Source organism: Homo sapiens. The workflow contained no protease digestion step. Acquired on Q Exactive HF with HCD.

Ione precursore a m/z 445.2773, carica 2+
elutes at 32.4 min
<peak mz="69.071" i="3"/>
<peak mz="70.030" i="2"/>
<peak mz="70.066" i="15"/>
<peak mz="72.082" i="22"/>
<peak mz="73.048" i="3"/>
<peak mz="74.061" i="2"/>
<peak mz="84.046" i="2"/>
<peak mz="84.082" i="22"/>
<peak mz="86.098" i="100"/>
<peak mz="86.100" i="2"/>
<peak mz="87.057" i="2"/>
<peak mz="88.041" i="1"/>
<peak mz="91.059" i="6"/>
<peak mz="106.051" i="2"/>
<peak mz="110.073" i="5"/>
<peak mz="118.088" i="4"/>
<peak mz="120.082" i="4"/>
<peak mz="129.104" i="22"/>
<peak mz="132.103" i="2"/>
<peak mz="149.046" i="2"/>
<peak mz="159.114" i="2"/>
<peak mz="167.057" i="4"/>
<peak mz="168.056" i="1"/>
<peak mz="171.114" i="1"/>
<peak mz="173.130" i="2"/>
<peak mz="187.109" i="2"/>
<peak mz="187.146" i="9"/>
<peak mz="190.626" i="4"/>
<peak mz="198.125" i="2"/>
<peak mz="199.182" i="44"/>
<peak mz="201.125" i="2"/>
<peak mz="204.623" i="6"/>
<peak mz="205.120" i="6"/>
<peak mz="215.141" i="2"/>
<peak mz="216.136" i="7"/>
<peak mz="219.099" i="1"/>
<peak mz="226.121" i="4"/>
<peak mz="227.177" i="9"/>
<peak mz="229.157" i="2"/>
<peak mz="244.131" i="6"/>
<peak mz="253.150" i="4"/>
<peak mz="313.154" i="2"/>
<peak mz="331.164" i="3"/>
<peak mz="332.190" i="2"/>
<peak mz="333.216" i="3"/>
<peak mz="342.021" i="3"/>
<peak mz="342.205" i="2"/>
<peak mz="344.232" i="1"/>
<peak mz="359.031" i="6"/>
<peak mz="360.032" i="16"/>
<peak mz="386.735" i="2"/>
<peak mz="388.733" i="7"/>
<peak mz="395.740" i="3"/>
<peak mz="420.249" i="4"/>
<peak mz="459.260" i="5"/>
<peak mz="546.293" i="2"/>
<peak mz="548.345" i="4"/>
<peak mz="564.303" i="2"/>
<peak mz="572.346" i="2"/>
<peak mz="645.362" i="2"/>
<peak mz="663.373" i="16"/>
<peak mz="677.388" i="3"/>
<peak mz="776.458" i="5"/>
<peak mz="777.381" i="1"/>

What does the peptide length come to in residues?
The peptide is 8 residues long.

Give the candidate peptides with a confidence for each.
{"IIDKSKSV": 0.99}

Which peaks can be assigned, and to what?
ion	m/z
immonium V	72.08
immonium K-NH3	84.08
immonium L/I	86.10
immonium D	88.04
y1+	118.09
y2-H2O+	187.11
internal-KS-H2O	198.13
a2+	199.18
y2+	205.12
internal-KS	216.14
b2+	227.18
internal-DK	244.13
internal-DKS-H2O	313.15
internal-DKS	331.16
y6++	332.19
y3+	333.22
b3+	342.21
internal-KSK	344.23
b7++	386.74
y7++	388.73
y4+	420.25
internal-DKSK	459.26
y5+	548.35
y6-H2O+	645.36
y6+	663.37
y7+	776.46

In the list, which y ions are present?
y1, y2, y3, y4, y5, y6 and y7.

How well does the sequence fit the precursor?
The calculated m/z comes out at 445.2713, for an error of +13.5 ppm.

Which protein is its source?
Hydroxymethylglutaryl-CoA synthase, cytoplasmic (HMGCS1, Q01581), residues 97 to 104.